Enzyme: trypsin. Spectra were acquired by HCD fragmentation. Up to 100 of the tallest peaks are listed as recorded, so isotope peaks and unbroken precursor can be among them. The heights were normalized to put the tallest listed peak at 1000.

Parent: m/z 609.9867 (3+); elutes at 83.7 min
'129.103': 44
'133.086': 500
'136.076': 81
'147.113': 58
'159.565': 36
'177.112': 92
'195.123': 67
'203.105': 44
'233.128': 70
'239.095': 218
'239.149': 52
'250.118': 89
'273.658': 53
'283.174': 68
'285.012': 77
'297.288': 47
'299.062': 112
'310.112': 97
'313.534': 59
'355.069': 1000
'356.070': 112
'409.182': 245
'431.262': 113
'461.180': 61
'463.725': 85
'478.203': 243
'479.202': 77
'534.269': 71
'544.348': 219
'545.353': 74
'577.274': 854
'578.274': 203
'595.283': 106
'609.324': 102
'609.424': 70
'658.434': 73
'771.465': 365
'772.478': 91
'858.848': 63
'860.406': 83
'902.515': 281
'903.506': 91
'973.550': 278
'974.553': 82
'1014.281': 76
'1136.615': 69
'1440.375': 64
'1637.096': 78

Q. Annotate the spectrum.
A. 129.10 y1-H2O | 136.08 Y immonium | 147.11 y1 | 310.11 b2 | 409.18 b3 | 431.26 y4 | 463.73 b8++ | 478.20 b4-H2O | 479.20 b4-H2O 13C | 544.35 y5 | 545.35 y5 13C | 577.27 b5-H2O | 578.27 b5-H2O 13C | 595.28 b5 | 771.47 y7 | 902.52 y8 | 973.55 y9 | 974.55 y9 13C | 1136.62 y10

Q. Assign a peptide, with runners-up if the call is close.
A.
1. (carb)-HEVSVPYAMNLLNGIK (confidence 0.99)

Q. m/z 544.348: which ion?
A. What appears at m/z 544.348 is y5, namely the last 5 residues (LNGIK), charge 1+.